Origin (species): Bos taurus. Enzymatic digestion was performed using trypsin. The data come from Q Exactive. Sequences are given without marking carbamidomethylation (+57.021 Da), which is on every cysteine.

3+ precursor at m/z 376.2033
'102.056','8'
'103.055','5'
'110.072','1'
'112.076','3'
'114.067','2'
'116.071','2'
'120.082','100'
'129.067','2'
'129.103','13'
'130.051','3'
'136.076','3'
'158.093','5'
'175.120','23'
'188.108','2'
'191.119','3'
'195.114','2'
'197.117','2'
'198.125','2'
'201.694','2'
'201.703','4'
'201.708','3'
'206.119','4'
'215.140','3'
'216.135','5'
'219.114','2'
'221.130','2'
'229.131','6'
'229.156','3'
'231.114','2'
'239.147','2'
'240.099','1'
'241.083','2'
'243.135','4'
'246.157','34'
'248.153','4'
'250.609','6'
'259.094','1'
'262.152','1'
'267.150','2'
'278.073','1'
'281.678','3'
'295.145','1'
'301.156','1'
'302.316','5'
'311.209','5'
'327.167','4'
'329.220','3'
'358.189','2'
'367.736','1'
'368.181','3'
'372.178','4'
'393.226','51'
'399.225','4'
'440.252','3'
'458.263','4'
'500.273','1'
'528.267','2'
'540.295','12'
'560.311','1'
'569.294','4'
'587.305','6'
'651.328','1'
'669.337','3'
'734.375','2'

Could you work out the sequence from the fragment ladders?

The precursor appears at m/z 376.2033 with charge 3+; its neutral mass is 1125.588 Da.

y series from the C-terminal end, starting value H2O + H+ (19.018):
y1 175.120: +156.102 = R
y2 246.157: +71.037 = A
y3 393.226: +147.069 = F
y4 540.295: +147.069 = F
y5 669.337: +129.042 = E
MH+ minus the last y ion: 457.26 = unidentified residues

b series, read from the N-terminus, starting from a proton (1.007):
b2 216.135: +215.128 = a gap that fits K + S (order open)
b3 329.220: +113.085 = L/I
b4 458.263: +129.043 = E
b5 587.305: +129.042 = E
b6 734.375: +147.070 = F
From the final b ion to the full peptide (MH+, water subtracted): 374.21 = unidentified residues

Combined: [gap 215.128]LEEFFAR. These steps give only the mass of each gap. L is written for L/I.

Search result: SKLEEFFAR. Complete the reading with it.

SK accounts for the 215.128 gap (calc. 215.127).
Peptide mass: 1125.582 Da (calculated).

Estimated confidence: almost certain
What each peak is: {"102.056": "immonium E", "120.082": "immonium F", "158.093": "y1-NH3+", "175.120": "y1+", "191.119": "int(FA-CO)", "197.117": "y3++", "198.125": "b2-H2O+", "215.140": "int(LE-CO)", "216.135": "b2+", "219.114": "int(FA)", "229.131": "y2-NH3+", "241.083": "int(EE-H2O)", "243.135": "int(LE)", "246.157": "y2+", "259.094": "int(EE)", "267.150": "int(FF-CO)", "295.145": "int(FF)", "311.209": "b3-H2O+", "329.220": "b3+", "372.178": "int(LEE)", "393.226": "y3+", "440.252": "b4-H2O+", "458.263": "b4+", "500.273": "int(KLEE)", "540.295": "y4+", "569.294": "b5-H2O+", "587.305": "b5+", "651.328": "y5-H2O+", "669.337": "y5+", "734.375": "b6+"}